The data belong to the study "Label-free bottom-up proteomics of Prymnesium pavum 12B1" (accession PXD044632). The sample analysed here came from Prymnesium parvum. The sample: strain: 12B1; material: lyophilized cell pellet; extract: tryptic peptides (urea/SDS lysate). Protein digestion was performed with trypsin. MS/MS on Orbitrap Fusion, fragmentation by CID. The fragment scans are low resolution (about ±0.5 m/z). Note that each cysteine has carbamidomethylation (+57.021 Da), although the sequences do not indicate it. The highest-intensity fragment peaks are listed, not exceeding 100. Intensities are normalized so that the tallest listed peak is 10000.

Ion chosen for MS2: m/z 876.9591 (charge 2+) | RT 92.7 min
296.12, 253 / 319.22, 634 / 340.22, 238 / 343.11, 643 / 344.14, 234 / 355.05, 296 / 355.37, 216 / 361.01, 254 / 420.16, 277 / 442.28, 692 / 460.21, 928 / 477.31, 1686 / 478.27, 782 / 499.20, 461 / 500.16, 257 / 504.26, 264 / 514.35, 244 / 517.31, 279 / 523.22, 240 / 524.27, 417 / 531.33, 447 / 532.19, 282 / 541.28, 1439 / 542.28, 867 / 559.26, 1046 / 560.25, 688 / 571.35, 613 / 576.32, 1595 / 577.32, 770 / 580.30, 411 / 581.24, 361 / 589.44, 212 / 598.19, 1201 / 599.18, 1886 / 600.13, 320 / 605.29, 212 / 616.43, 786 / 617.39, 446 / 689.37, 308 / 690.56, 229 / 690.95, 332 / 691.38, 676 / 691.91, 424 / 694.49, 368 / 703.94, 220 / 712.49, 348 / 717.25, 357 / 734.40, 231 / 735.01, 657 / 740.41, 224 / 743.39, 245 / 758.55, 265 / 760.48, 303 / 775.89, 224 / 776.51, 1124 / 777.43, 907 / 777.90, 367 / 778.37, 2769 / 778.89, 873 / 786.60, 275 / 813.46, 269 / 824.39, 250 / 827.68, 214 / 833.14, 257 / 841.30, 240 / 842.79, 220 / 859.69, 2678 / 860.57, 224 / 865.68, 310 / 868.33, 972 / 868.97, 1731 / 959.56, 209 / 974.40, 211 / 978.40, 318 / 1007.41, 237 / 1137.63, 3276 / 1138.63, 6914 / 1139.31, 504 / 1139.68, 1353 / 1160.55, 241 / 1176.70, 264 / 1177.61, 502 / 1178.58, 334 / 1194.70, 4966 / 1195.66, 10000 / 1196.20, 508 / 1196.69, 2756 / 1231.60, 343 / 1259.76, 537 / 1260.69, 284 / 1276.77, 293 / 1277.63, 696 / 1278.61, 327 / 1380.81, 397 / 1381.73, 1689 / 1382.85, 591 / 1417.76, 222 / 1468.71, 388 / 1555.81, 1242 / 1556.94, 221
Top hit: VVSSWGPYTSIVGTATK (prob. 0.99)
Mods: none
Formula: C80H125N19O25
Intensity explained: 32%
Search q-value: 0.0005
Taxon: Prymnesium parvum
Precursor neutral mass: 1751.904 Da
Order not shown by the fragments: P7-T9, G13-T14, A15-K17
Annotation: y3 = 319.22, y5-NH3 = 460.21, y5 = 477.31, a5 = 531.33, b5-H2O = 541.28, b5 = 559.26, y6 = 576.32, y6 isotope = 577.32, y12++ or b6-H2O = 598.19, b6 = 616.43, y7 = 689.37, y13++ = 690.95, y14++ = 734.40, y8-H2O = 758.55, y8 = 776.51, y15++ = 778.37, precursor-H2O++ = 868.33, b9-H2O = 959.56, y11 = 1137.63, y12-H2O = 1176.70, y12 = 1194.70, b12 = 1276.77, y13 = 1380.81